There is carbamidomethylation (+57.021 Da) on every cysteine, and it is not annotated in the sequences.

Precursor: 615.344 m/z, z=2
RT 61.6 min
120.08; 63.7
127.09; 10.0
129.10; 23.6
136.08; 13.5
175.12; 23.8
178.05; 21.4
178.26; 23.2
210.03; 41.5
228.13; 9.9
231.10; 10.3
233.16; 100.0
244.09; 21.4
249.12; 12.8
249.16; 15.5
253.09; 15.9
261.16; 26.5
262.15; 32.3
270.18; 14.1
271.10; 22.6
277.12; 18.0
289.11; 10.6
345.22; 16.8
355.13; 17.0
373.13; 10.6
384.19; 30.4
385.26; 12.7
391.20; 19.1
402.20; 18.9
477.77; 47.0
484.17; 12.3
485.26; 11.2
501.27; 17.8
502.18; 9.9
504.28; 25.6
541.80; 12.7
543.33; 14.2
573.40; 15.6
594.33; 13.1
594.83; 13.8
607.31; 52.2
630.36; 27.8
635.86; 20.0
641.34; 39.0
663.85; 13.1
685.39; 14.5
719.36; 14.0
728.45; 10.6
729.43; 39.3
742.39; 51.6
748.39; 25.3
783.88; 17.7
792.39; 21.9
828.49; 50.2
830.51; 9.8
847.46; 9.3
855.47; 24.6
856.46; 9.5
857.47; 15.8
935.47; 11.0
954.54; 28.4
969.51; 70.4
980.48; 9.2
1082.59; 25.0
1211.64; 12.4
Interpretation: (+43.01)-ASSIVVSGTPIR
Posterior probability: 0.80
Other contenders: -
Observed mass: 1228.673 Da
Marked peaks:
120.08; 63.7 none
127.09; 10.0 none
129.10; 23.6 none
136.08; 13.5 none
175.12; 23.8 y(1)
178.05; 21.4 none
178.26; 23.2 none
210.03; 41.5 none
228.13; 9.9 none
231.10; 10.3 none
233.16; 100.0 none
244.09; 21.4 none
249.12; 12.8 none
249.16; 15.5 none
253.09; 15.9 none
261.16; 26.5 none
262.15; 32.3 none
270.18; 14.1 none
271.10; 22.6 b(3)-18
277.12; 18.0 none
289.11; 10.6 b(3)
345.22; 16.8 none
355.13; 17.0 none
373.13; 10.6 none
384.19; 30.4 b(4)-18
385.26; 12.7 y(3)
391.20; 19.1 none
402.20; 18.9 b(4)
477.77; 47.0 none
484.17; 12.3 none
485.26; 11.2 none
501.27; 17.8 b(5)
502.18; 9.9 none
504.28; 25.6 none
541.80; 12.7 none
543.33; 14.2 y(5)
573.40; 15.6 none
594.33; 13.1 none
594.83; 13.8 none
607.31; 52.2 none
630.36; 27.8 y(6)
635.86; 20.0 none
641.34; 39.0 none
663.85; 13.1 none
685.39; 14.5 none
719.36; 14.0 none
728.45; 10.6 none
729.43; 39.3 y(7)
742.39; 51.6 none
748.39; 25.3 none
783.88; 17.7 none
792.39; 21.9 none
828.49; 50.2 y(8)
830.51; 9.8 none
847.46; 9.3 none
855.47; 24.6 none
856.46; 9.5 none
857.47; 15.8 none
935.47; 11.0 none
954.54; 28.4 none
969.51; 70.4 none
980.48; 9.2 none
1082.59; 25.0 none
1211.64; 12.4 none

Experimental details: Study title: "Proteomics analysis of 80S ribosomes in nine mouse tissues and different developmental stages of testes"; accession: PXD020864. This sample is of Mus musculus origin. 80S monosomes isolated; proteins extracted in urea buffer, trypsin digested, desalted on tC18 Sep-Pak; nanoLC (Easy-nLC 1200, PepMap C18 trap and 25 cm analytical column) coupled to Orbitrap Fusion Lumos. The sample: material: liver; time: adult; extract: 80S ribosome (monosome) proteins. Protease for the digest: trypsin. The spectra come from Orbitrap Fusion Lumos, and fragmentation was by HCD.